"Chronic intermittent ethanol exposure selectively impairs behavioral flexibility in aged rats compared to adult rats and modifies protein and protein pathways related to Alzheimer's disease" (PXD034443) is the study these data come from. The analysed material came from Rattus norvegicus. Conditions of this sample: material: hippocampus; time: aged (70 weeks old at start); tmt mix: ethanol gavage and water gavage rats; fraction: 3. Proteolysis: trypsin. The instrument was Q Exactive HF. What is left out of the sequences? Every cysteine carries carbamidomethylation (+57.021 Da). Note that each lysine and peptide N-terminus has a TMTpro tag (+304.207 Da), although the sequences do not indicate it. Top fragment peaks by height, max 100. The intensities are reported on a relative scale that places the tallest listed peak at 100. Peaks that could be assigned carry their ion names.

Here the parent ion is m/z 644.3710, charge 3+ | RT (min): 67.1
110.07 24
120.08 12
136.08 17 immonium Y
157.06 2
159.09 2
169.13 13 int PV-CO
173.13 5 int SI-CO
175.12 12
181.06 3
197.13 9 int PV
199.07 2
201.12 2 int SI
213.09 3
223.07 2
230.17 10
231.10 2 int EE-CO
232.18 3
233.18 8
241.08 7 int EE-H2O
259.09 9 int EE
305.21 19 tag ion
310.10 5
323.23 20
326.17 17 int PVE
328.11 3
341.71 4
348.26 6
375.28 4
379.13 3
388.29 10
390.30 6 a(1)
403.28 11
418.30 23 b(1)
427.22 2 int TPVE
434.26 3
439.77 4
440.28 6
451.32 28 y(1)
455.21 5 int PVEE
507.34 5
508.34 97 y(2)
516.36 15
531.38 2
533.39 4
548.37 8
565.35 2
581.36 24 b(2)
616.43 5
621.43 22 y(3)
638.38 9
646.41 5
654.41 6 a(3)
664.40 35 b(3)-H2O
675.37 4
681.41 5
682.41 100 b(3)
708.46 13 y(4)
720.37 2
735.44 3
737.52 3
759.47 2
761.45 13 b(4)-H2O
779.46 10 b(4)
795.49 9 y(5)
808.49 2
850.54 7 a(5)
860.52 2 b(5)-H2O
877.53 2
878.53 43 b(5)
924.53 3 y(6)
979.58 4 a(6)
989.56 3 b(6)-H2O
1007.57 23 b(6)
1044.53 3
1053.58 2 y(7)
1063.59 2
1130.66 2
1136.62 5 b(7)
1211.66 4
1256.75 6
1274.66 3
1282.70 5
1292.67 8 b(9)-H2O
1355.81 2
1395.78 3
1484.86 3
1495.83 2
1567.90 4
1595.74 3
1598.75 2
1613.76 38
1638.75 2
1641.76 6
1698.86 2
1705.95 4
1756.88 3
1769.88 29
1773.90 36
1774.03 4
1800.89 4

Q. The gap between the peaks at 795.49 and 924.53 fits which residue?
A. The match is glutamate (E): gap 129.04, residue mass 129.04.

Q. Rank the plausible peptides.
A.
1. IYTPVEESSIGK, probability 99%

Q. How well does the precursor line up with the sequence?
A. Error +0.2 ppm vs. calculated m/z 644.3709.

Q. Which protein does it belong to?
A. Anaphase-promoting complex subunit 10 (Anapc10, A6IYH7), residues 158 to 169.

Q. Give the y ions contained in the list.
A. y1, y2, y3, y4, y5, y6 and y7.